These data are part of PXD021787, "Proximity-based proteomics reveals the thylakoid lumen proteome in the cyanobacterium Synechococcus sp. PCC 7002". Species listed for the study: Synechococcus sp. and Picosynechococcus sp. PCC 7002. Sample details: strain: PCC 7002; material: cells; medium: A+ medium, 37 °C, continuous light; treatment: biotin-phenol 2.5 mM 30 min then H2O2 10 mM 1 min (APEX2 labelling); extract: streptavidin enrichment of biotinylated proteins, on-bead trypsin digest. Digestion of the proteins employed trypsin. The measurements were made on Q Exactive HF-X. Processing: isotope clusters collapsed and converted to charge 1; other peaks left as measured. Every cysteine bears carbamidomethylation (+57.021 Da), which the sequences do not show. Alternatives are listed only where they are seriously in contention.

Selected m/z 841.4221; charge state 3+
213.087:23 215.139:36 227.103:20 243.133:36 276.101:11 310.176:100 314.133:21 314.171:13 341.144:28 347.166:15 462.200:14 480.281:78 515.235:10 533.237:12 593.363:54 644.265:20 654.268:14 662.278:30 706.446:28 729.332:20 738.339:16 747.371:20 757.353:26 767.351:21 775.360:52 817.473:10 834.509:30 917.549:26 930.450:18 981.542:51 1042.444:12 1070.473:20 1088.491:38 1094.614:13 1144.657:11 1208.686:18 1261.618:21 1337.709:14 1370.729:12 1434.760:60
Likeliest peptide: LEAGGSM(ox)LPDTPENLM(ox)QIIGIYK
ID confidence: very high, 99%
PTMs: oxidation on M7 and oxidation on M16
Calculated mass: 2521.2444 Da
Intensity explained: 83%
Cleavages seen: 13 of 22
Protein: CO2 hydration protein (L3556_11740, A0ABT6F194)
Residues whose order the peaks leave open: L1-E2, G4-M7, P9-T11, E13-N14, G20-I21, Y22-K23
Marked peaks: 310.176: y_2, 480.281: y_4, 593.363: y_5, 706.446: y_6, 834.509: y_7, 981.542: y_8, 1094.614: y_9, 1337.709: y_11, 1434.760: y_12, 243.133: b_2, 314.171: b_3, 662.278: b_7, 775.360: b_8, 1088.491: b_11, 817.473: y_7-NH3, 917.549: y_8-CH4SO, 644.265: b_7-H2O, 757.353: b_8-H2O, 1070.473: b_11-H2O, 215.139: a_2, 747.371: a_8, 1261.618: precursor²⁺, 213.087: PD internal, 227.103: PE internal, 276.101: M(ox)Q internal, 314.133: PDT internal, 341.144: PEN internal, 654.268: PDTPEN internal